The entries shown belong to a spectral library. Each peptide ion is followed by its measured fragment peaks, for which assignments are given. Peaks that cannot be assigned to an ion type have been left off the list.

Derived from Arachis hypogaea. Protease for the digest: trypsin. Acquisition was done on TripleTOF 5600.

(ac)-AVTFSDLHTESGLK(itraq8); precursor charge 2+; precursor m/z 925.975
213.121	47	b2
296.161	86	b3-H2O
305.212	29	cleaved tag
314.171	100	b3
443.224	47	b4-H2O
451.180	23	int TFSD
451.319	98	y1
461.234	42	b4
538.308	34	y7²⁺
621.428	47	y3
708.451	70	y4
837.502	75	y5
913.436	28	b8
916.994	42	precursor-H2O²⁺
938.550	94	y6
1014.502	52	b9
1057.578	34	y7-H2O
1075.601	56	y7
1230.571	23	b11
1390.730	29	y10
Posterior probability: 0.99

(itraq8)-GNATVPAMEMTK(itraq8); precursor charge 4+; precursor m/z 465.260
104.051	22	immonium M
300.139	24	int PAM
362.232	54	b1
429.178	25	int PAME
448.282	19	a2
451.316	74	y1
476.277	100	b2
519.316	15	a3
547.294	24	y7-H2O²⁺
547.319	45	b3
552.367	25	y2
620.369	7	a4
630.355	89	b4-H2O
648.354	42	b4
683.405	18	y3
729.422	12	b5-H2O
747.425	14	b5
812.450	10	y4
915.534	7	b7
943.489	10	y5
Posterior probability: 0.99

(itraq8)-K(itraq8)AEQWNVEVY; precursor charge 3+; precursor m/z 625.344
136.075	49	immonium Y
159.092	31	immonium W
182.081	34	y1
281.150	10	y2
305.210	25	cleaved tag
533.339	17	b4²⁺
737.506	28	b1
797.437	9	b8²⁺
808.547	18	b2
909.596	12	a3
937.589	40	b3
1065.642	55	b4
1223.731	16	a5
1251.721	17	b5
1337.773	9	a6
1365.773	100	b6
1464.827	24	b7
Posterior probability: 0.99

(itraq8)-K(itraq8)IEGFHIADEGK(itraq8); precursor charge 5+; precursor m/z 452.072
102.053	6	immonium E
110.070	100	immonium H
305.210	13	cleaved tag
342.155	7	int GFH
737.506	44	b1
822.607	4	a2
850.594	9	b2
979.627	15	b3
1036.658	27	b4
1155.725	39	a5
1183.728	33	b5
1320.780	10	b6
1619.938	15	b9
Posterior probability: 0.95

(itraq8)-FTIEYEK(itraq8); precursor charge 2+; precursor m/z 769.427
136.076	15	immonium Y
305.211	24	cleaved tag
424.284	20	a1
451.319	64	y1
452.279	100	b1
535.318	30	b2-H2O
553.335	13	b2
580.354	21	y2
666.412	27	b3
743.420	29	y3
795.464	35	b4
985.550	17	y5
1086.595	46	y6
Posterior probability: 0.99

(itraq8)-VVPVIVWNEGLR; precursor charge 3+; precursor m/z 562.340
158.091	8	y1-NH3
159.089	34	immonium W
175.117	14	y1
286.154	5	int VW
305.213	17	cleaved tag
328.197	5	y3-NH3
345.219	12	y3
376.284	13	a1
404.278	93	b1
474.266	4	y4
475.352	10	a2
503.349	100	b2
571.285	9	y5-NH3
588.308	16	y5
600.401	5	b3
699.472	28	b4
757.364	4	y6-NH3
774.396	30	y6
812.560	8	b5
873.456	21	y7
986.530	6	y8
1085.601	5	y9
Posterior probability: 0.99